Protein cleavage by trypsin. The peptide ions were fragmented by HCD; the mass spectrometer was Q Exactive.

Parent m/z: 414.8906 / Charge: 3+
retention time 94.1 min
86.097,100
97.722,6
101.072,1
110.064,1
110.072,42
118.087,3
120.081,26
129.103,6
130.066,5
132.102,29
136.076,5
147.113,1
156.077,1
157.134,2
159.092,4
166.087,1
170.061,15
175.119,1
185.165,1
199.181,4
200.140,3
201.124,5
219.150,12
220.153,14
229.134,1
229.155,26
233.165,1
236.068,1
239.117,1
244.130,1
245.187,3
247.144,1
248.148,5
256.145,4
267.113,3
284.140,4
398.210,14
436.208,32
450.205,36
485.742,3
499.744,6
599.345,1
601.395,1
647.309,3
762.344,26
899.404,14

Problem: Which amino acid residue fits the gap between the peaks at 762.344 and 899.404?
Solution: The gap comes to 137.060. The residue that fits is histidine (H), residue mass 137.059.

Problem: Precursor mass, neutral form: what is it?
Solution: Applying (m/z − 1.00728) × 3 yields 1241.650 Da.

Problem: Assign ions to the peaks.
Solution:
| m/z | ion |
|---|---|
| 132.102 | y1 |
| 245.187 | y2 |
| 762.344 | b6 |
| 899.404 | b7 |
| 450.205 | b7 2+ |
| 499.744 | b8 2+ |
| 86.097 | immonium L/I |
| 110.072 | immonium H |
| 120.081 | immonium F |

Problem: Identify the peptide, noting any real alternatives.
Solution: FRLDDDHVIL
Certainty: almost certain, 98%

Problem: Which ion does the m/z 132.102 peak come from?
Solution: m/z 132.102, ion y1, the last residue (L), charge 1+.

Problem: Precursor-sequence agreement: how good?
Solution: The calculated value is m/z 414.8874, and the resulting error is +7.7 ppm.